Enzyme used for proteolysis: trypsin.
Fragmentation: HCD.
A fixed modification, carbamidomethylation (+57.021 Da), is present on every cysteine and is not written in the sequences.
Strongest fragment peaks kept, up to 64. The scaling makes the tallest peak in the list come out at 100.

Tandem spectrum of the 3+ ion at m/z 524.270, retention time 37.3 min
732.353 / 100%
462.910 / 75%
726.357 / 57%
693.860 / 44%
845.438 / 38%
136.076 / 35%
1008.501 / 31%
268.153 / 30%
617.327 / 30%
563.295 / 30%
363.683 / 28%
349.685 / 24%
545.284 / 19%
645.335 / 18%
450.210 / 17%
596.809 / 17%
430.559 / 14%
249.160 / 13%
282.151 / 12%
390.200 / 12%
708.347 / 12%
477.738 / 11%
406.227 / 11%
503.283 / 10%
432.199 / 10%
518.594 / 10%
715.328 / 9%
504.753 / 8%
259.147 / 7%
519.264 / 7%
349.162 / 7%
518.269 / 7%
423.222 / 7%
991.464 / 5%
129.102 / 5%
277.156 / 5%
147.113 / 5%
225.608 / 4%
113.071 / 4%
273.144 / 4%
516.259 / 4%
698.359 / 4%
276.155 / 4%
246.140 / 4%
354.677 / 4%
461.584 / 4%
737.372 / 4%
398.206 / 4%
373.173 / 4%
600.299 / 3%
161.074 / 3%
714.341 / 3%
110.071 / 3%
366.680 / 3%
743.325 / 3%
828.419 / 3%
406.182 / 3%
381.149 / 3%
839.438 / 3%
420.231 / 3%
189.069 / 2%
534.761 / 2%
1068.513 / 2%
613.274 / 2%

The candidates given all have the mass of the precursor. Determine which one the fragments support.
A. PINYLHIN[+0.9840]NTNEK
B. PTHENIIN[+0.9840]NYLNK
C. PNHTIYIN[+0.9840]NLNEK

Select C (PNHTIYIN[+0.9840]NLNEK).

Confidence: confident
Fragment matches:
imm(H): 110.071
y1-H2O: 129.102
imm(Y): 136.076
y1: 147.113
b4²⁺: 225.608
int. IY-CO: 249.160
b5-H2O²⁺: 273.144
y2: 276.155
int. IY: 277.156
b5²⁺: 282.151
b3: 349.162
b6-H2O²⁺: 354.677
b6²⁺: 363.683
y6²⁺: 366.680
y3-NH3: 373.173
y3: 390.200
y7²⁺: 423.222
b4-H2O: 432.199
b4: 450.210
b8²⁺: 477.738
y4: 503.283
y8²⁺: 504.753
prec-H2O³⁺: 518.269
prec-NH3³⁺: 518.594
b9²⁺: 534.761
b5-H2O: 545.284
b5: 563.295
y5-NH3: 600.299
y5: 617.327
a6: 698.359
b6-H2O: 708.347
y6-H2O: 714.341
y6-NH3: 715.328
b6: 726.357
y6: 732.353
y12²⁺: 737.372
y7-NH3: 828.419
b7: 839.438
y7: 845.438
y8: 1008.501
b9: 1068.513